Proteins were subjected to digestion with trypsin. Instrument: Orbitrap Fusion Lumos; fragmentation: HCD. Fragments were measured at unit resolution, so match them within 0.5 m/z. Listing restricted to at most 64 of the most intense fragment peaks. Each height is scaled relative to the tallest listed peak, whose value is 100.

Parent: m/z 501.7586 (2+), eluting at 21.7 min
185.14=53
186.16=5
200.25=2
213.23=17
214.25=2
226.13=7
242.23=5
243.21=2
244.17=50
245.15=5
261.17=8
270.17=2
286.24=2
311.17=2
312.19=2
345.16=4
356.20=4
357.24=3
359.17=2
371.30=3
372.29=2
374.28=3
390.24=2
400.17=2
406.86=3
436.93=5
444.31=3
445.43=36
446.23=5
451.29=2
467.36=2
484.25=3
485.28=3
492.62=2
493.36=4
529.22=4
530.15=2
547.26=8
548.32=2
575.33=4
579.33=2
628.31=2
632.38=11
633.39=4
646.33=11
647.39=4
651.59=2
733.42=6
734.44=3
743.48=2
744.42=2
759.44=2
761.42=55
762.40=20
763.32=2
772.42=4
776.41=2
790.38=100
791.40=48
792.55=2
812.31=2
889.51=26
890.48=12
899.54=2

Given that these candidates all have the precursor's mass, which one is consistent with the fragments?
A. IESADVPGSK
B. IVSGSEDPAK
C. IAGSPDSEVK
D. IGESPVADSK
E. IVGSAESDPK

Best fit: E
b and y ions that find a matching peak: 4 for A, 7 for B, 6 for C, 3 for D and 13 for E.

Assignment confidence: very high
Fragment ions: 185.14 -> a2 | 213.23 -> b2 | 226.13 -> y2-H2O | 242.23 -> a3 | 244.17 -> y2 | 270.17 -> b3 | 357.24 -> b4 | 359.17 -> y3 | 445.43 -> y9²⁺ | 446.23 -> y4 | 575.33 -> y5 | 628.31 -> y6-H2O | 646.33 -> y6 | 647.39 -> y6 13C | 733.42 -> y7 | 734.44 -> y7 13C | 759.44 -> b8 | 772.42 -> y8-H2O | 790.38 -> y8 | 791.40 -> y8 13C | 889.51 -> y9 | 890.48 -> y9 13C